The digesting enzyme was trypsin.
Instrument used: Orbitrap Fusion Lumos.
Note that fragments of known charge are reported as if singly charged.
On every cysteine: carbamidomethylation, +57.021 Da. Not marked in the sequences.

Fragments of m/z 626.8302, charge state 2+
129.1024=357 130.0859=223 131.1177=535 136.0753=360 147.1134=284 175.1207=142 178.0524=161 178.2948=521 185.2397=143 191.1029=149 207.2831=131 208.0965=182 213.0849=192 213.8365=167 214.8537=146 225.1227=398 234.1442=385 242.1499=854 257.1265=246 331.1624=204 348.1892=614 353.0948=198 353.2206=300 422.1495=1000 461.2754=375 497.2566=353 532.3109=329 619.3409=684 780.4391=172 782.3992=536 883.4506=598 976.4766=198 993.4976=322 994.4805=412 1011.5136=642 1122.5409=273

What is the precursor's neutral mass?
From (m/z − 1.00728) × 2 we get 1251.646 Da.

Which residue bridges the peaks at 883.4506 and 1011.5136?
Difference 128.0630, in line with glutamine (Q) (residue mass 128.0586).

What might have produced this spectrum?
LQQTYSALNSK (99%)

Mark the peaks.
y1-H2O = 129.10 | y1-NH3 = 130.09 | immonium Y = 136.08 | y1 = 147.11 | b2-NH3 = 225.12 | y2 = 234.14 | b2 = 242.15 | int(QQ) = 257.13 | y3-NH3 = 331.16 | y3 = 348.19 | y4 = 461.28 | y9-H2O^2+ = 497.26 | y5 = 532.31 | y6 = 619.34 | y7 = 782.40 | y8 = 883.45 | y9-H2O = 993.50 | y9-NH3 = 994.48 | y9 = 1011.51 | y10-NH3 = 1122.54

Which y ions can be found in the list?
y1, y2, y3, y4, y5, y6, y7, y8 and y9.

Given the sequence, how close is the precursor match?
Against the calculated m/z of 626.8302, the error is -0.1 ppm.

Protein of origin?
Ras GTPase-activating-like protein IQGAP1 (Iqgap1, Q9JKF1, Mus musculus), residues 1506 to 1516.

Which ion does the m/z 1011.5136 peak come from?
Ion y9 is the peak at m/z 1011.5136: the last 9 residues (QTYSALNSK), charge 1+.